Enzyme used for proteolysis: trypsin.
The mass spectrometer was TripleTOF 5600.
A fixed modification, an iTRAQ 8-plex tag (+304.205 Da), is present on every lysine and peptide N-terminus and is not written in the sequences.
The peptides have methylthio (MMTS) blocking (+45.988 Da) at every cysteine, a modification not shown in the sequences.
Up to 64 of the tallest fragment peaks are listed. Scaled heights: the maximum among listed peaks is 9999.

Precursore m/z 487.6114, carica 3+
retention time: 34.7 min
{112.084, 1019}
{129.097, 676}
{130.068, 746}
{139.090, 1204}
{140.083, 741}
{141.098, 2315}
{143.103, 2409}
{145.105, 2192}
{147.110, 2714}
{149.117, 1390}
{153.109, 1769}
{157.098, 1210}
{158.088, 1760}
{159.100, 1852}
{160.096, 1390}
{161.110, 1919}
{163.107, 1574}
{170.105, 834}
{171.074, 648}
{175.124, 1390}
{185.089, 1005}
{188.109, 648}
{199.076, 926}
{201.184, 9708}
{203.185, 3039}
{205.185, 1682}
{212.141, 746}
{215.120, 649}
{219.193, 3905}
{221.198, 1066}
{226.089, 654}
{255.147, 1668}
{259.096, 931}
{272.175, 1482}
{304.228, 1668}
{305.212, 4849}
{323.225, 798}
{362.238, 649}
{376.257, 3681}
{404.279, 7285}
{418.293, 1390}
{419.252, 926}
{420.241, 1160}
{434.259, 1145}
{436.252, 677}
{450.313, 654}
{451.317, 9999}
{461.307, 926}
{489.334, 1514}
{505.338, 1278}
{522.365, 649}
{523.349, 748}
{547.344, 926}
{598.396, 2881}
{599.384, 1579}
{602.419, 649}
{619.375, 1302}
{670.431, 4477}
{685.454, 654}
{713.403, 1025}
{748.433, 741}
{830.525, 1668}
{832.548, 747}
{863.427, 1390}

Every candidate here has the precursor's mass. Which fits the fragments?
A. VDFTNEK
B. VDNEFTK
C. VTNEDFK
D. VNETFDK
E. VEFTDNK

Candidate C. Compare the matched b and y ions: 2 for A, 2 for B, 7 for C, 3 for D and 2 for E.

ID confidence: 95%
Identified fragments: 451.317 is y1, 598.396 is y2, 713.403 is y3, 404.279 is b1, 505.338 is b2, 619.375 is b3, 863.427 is b5, 305.212 is cleaved tag